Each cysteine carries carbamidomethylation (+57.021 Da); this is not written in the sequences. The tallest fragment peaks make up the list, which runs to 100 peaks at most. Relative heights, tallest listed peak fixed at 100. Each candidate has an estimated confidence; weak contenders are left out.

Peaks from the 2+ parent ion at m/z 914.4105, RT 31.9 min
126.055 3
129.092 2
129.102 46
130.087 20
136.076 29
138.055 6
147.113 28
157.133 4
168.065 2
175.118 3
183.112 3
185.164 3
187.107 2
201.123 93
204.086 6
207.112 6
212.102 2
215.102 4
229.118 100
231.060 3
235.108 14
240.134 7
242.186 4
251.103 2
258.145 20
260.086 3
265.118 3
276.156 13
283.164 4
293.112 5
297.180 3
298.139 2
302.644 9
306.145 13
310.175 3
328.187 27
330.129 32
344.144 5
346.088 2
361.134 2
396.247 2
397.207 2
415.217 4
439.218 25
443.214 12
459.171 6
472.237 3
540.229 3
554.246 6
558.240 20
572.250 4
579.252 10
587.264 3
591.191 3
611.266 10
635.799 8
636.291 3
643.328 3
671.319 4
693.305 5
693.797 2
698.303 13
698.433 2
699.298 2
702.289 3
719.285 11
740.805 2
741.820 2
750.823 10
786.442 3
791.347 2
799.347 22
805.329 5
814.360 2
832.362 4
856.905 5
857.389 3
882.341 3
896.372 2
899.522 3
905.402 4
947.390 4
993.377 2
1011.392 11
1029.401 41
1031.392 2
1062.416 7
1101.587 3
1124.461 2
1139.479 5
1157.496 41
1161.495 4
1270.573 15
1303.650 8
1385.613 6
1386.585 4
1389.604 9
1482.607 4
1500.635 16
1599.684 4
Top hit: DLVDDIKDDTSGDYEK
Confidence: 0.99
Modified residues: none; Calculated monoisotopic mass: 1826.8058 Da; Error: +0.4 ppm; Intensity explained: 78%; Backbone bonds with an ion: 14 of 15; Organism: Echinococcus multilocularis
Marked peaks: y1-H2O at 129.102; y1-NH3 at 130.087; immonium Y at 136.076; y1 at 147.113; int(VD-CO) at 187.107; a2 at 201.123; int(VD) at 215.102; b2 at 229.118; int(DD) at 231.060; int(IK) at 242.186; y2-H2O at 258.145; int(SGD) at 260.086; int(YE-CO) at 265.118; y2 at 276.156; int(YE) at 293.112; b3-H2O at 310.175; b3 at 328.187; int(VDD) at 330.129; int(DDI) at 344.144; int(DTSG) at 361.134; a4 at 415.217; y3 at 439.218; b4 at 443.214; int(DDIK) at 472.237; b5-H2O at 540.229; y4 at 554.246; b5 at 558.240; y10++ at 579.252; y5 at 611.266; y11++ at 635.799; a6 at 643.328; b6 at 671.319; y12++ at 693.305; y6 at 698.303; y13-H2O++ at 741.820; y13++ at 750.823; y14-H2O++ at 791.347; y7 at 799.347; y15++ at 856.905; y8-H2O at 896.372; parent-H2O++ at 905.402; y9-H2O at 1011.392; y9 at 1029.401; y10-H2O at 1139.479; y10 at 1157.496; y11 at 1270.573; y12 at 1385.613; b13 at 1389.604; y13 at 1500.635

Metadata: The sample was sourced from Echinococcus multilocularis. Conditions of this sample: material: metacestode vesicle tissue; method: nanoLC C18, Q Exactive, data-dependent label-free. Cleavage enzyme: trypsin. MS/MS fragmentation: HCD.